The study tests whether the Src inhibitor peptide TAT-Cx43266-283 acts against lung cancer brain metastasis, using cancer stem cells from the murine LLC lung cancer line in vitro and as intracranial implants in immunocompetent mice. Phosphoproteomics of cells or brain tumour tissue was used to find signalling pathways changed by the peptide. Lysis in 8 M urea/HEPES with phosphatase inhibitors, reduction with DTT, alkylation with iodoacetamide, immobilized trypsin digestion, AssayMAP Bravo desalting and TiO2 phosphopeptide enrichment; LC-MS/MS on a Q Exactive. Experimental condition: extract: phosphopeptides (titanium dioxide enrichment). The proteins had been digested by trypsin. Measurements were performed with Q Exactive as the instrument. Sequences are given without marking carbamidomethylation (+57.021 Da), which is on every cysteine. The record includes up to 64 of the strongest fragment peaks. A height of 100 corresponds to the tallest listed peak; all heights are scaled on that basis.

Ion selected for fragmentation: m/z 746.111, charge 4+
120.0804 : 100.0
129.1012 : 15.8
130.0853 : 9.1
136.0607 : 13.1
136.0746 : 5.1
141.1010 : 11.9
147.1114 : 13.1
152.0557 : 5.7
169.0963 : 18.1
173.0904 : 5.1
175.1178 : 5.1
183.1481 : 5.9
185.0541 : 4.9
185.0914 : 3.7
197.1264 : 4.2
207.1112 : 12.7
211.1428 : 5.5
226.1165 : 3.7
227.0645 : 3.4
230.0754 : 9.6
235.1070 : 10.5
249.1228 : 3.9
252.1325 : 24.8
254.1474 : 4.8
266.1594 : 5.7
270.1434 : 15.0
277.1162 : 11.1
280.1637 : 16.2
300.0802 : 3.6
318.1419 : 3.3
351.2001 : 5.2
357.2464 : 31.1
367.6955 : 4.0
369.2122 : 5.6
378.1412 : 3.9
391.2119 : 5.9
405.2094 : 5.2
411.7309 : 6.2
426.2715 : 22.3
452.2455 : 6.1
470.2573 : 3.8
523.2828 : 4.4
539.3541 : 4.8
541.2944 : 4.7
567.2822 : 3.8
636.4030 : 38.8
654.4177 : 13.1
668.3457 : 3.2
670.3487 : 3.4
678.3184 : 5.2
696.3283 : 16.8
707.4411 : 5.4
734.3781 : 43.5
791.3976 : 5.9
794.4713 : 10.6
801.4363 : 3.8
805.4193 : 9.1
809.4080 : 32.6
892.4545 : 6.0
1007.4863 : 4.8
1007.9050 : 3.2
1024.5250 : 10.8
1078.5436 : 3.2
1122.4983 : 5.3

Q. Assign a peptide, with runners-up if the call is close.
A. HKSDVEIPATVTAFSFEDDSAPLS(+79.97)PLK
Probability correct: 99%

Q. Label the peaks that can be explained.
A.
m/z 120.0804: imm. F
m/z 129.1012: y1-H2O
m/z 130.0853: y1-NH3
m/z 141.1010: internal PA-CO
m/z 147.1114: y1
m/z 169.0963: internal PA
m/z 173.0904: internal AT
m/z 183.1481: internal IP-CO
m/z 207.1112: internal FS-CO
m/z 211.1428: internal IP
m/z 235.1070: internal FS
m/z 249.1228: internal FE-CO
m/z 252.1325: internal PAT-H2O
m/z 266.1594: b2
m/z 270.1434: internal PAT
m/z 277.1162: internal FE
m/z 357.2464: y3
m/z 367.6955: y6²⁺
m/z 369.2122: internal PATV
m/z 378.1412: internal PLS(+79.97)
m/z 405.2094: b7²⁺
m/z 426.2715: y4-H3PO4
m/z 470.2573: internal PATVT
m/z 539.3541: y5-H3PO4
m/z 541.2944: internal PATVTA
m/z 567.2822: b5
m/z 636.4030: y6-H3PO4
m/z 678.3184: b6-H2O
m/z 696.3283: b6
m/z 707.4411: y7-H3PO4
m/z 734.3781: y6
m/z 791.3976: b7-H2O
m/z 794.4713: y8-H3PO4
m/z 805.4193: y7
m/z 809.4080: b7
m/z 892.4545: y8
m/z 1007.4863: y9
m/z 1024.5250: y10-H3PO4
m/z 1078.5436: b10
m/z 1122.4983: y10

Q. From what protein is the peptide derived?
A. Gamma-adducin (Add3, Q9QYB5), residues 400 to 426.

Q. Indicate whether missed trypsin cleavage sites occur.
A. The chain stayed uncut after K2, which makes 1.

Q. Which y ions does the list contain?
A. y1, y3, y6, y7, y8, y9 and y10.